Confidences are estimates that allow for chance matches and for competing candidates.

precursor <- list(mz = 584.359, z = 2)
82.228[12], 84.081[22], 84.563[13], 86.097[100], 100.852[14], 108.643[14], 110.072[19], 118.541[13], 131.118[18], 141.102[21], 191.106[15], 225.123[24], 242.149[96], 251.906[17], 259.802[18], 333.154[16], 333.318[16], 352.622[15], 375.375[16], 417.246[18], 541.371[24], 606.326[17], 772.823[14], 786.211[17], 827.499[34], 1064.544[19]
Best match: IQVPTVLVGNK (0.90)
PTMs: none
Monoisotopic mass: 1166.7023 Da
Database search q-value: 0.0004
Protein: GTP-binding protein Rheb (rhebl1, A0A671TE61)
Measured neutral mass: 1166.703 Da
Order not shown by the fragments: I1-Q2, P4-L7, V8-K11
Peak assignments: imm(K-NH3) 84.081, imm(L/I) 86.097, b2-NH3 225.123, b2 242.149, y4 417.246, y8 827.499

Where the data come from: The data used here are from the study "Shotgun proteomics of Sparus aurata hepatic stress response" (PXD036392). Sampled organism(s): Sparus aurata. Experimental condition: material: liver; trial: overcrowding; time: 54 days. Enzyme: trypsin. The mass spectrometer was Q Exactive.